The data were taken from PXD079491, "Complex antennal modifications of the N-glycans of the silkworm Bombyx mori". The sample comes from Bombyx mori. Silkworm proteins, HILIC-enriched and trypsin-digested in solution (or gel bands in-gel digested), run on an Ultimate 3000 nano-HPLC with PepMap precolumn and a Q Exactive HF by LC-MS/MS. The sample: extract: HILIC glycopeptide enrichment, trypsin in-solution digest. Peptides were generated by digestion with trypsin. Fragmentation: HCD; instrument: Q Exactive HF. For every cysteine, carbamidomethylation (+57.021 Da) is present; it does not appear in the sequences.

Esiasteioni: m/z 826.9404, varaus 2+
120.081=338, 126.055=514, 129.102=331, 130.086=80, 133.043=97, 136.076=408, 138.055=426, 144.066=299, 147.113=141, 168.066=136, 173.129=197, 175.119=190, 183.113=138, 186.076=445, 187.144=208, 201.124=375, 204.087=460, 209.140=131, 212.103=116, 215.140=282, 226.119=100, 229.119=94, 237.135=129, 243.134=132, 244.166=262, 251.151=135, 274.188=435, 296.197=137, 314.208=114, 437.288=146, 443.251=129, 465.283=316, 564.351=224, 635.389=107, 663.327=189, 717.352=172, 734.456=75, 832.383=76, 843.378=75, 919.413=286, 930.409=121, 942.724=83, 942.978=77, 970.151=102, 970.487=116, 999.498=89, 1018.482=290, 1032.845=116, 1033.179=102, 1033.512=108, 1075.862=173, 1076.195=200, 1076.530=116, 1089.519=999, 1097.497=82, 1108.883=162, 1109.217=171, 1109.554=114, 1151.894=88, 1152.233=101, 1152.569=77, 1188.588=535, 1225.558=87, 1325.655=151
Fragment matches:
175.119 y1 +R
274.188 y2 +V
717.352 y6
832.383 y7 +D
919.413 y8 +S
1018.482 y9 +V
1089.519 y10 +A
1188.588 y11 +V
1325.655 y12 +H
663.327 y12^2
215.140 b2 +TL
465.283 b4 +LH
564.351 b5 +V
635.389 b6 +A
734.456 b7 +V
187.144 a2
437.288 a4
Proposed peptide: TLLHVAVSDVNDDVR
Certainty: 99%
Mods: none
Monoisotopic mass: 1651.8529 Da
Intensity explained: 36%
Protein: 26S proteasome non-ATPase regulatory subunit 1 (A0A8R2AM35)
Position in protein: 605-619
Neutral mass: 1651.866 Da
Residues whose order the peaks leave open: T1-L2, V10-D13